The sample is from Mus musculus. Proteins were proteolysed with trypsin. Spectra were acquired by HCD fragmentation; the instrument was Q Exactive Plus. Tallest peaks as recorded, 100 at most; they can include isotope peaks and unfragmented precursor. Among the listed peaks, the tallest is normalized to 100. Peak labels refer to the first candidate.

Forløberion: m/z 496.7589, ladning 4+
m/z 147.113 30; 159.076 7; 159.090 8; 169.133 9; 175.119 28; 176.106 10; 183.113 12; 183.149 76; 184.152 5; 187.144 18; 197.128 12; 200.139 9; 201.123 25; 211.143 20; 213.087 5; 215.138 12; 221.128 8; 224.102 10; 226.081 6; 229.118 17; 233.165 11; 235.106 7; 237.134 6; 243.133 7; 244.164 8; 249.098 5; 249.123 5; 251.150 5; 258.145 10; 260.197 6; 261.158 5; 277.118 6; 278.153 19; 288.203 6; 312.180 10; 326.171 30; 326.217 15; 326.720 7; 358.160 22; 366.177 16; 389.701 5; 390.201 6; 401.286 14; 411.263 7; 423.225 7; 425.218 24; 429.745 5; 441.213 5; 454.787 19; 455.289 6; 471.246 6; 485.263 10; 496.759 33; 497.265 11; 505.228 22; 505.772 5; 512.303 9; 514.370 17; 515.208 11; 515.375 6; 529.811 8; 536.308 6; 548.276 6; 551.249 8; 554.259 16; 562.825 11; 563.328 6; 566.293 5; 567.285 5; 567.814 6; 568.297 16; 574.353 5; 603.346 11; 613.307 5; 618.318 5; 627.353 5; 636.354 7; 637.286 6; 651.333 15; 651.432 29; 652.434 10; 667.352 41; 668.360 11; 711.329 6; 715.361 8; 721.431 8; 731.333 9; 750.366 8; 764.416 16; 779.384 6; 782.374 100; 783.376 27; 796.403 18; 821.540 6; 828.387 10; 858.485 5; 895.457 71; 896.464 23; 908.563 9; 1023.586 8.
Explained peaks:
- 175.12: y1
- 312.18: y2
- 796.40: y6
- 505.77: y8++
- 229.12: b2
- 366.18: b3
- 566.29: b5
- 779.38: y6-NH3
- 389.70: y6-H2O++
- 201.12: a2
- 496.76: p++++
Peptide: VEHVTFNFTLENQIHR
Estimated confidence: high
Modified residues: none | Formula: C89H134N26O26 | Theoretical neutral mass: 1982.9963 Da | Precursor mass error: +5.2 ppm | Explained intensity: 13% | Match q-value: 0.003 | Protein: Synaptic vesicle glycoprotein 2A (Sv2a, Q9JIS5) | Location: 492-507 | Taxon: Mus musculus | Stretches of unproven order: V1-E2, V4-T5, F6-F8, T9-L10, E11-I14